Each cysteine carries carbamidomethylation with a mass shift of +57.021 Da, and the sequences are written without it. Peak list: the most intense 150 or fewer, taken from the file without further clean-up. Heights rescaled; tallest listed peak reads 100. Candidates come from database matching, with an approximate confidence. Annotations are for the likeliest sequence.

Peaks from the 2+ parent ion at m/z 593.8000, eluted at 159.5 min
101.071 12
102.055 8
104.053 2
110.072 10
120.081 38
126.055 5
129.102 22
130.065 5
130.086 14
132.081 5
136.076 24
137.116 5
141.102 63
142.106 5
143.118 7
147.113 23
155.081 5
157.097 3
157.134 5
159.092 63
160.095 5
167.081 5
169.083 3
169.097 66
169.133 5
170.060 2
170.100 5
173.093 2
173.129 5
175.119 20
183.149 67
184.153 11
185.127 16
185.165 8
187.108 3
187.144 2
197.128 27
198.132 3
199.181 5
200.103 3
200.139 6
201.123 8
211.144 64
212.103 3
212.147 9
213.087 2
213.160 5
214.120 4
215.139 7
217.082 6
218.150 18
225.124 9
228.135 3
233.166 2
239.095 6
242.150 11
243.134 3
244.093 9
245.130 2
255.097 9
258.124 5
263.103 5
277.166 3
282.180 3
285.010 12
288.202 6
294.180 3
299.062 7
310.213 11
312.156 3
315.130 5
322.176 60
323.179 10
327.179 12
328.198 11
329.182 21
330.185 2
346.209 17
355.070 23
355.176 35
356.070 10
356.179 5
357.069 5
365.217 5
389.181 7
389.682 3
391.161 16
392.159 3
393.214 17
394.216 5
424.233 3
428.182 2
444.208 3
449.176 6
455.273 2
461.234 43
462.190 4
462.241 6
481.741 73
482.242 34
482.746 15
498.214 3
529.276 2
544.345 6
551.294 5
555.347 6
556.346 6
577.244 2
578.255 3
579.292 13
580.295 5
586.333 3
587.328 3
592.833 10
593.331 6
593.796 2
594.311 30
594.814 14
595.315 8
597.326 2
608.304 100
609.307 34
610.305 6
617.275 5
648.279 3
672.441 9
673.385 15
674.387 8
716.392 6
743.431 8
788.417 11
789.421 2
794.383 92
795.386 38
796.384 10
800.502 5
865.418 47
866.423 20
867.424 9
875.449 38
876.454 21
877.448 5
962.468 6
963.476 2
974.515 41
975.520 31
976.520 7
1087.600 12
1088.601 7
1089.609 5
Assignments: 147.113 (y1); 218.150 (y2); 346.209 (y3); 461.234 (y4); 608.304 (y5); 794.383 (y6); 865.418 (y7); 962.468 (y8); 481.741 (y8^2+); 225.124 (b2); 322.176 (b3); 393.214 (b4); 579.292 (b5); 129.102 (y1-18); 130.086 (y1-17); 200.139 (y2-18); 201.123 (y2-17); 328.198 (y3-18); 329.182 (y3-17); 444.208 (y4-17); 389.181 (y6-17^2+); 529.276 (y9-18^2+); 197.128 (a2); 294.180 (a3); 365.217 (a4); 551.294 (a5); 593.796 (parent^2+); 141.102 (internal-PA-28); 169.097 (internal-PA); 183.149 (internal-LP-28); 200.103 (internal-QA); 211.144 (internal-LP); 244.093 (internal-DQ); 258.124 (internal-AW); 263.103 (internal-FD); 282.180 (internal-LPA); 315.130 (internal-DQA); 355.176 (internal-PAW); 391.161 (internal-FDQ); 577.244 (internal-WFDQ); 617.275 (internal-PAWFD); 101.071 (imm Q); 120.081 (imm F); 159.092 (imm W); 142.106 (internal-PA-28 iso1); 160.095 (imm W iso1); 170.100 (internal-PA iso1); 184.153 (internal-LP-28 iso1); 198.132 (a2 iso1); 212.147 (internal-LP iso1); 323.179 (b3 iso1); 330.185 (y3-17 iso1); 356.179 (internal-PAW iso1); 389.682 (y6-17^2+ iso1); 394.216 (b4 iso1); 462.241 (y4 iso1); 482.242 (y8^2+ iso1); 482.746 (y8^2+ iso2); 580.295 (b5 iso1); 609.307 (y5 iso1); 610.305 (y5 iso2); 795.386 (y6 iso1); 796.384 (y6 iso2); 866.423 (y7 iso1); 867.424 (y7 iso2); 963.476 (y8 iso1)
Best candidate: (pyro)-QLPAWFDQAK
Conf.: almost certain
Modified residues: cyclisation to pyroglutamate on the N-terminus; Cleavages seen: 8 of 9; From protein: Plasma alpha-L-fucosidase (FUCA2, Q9BTY2); Residues: 45-54; Residues the ladder does not order: Q1-L2

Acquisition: The sample comes from Homo sapiens. Recorded for this sample: material: prostate tissue, formalin-fixed paraffin-embedded; method: Super-SILAC spike-in standard, SAX fractionation, Q Exactive; extract: whole cell protein extract, FASP digest. Protease used: trypsin. MS2 fragmentation method: HCD.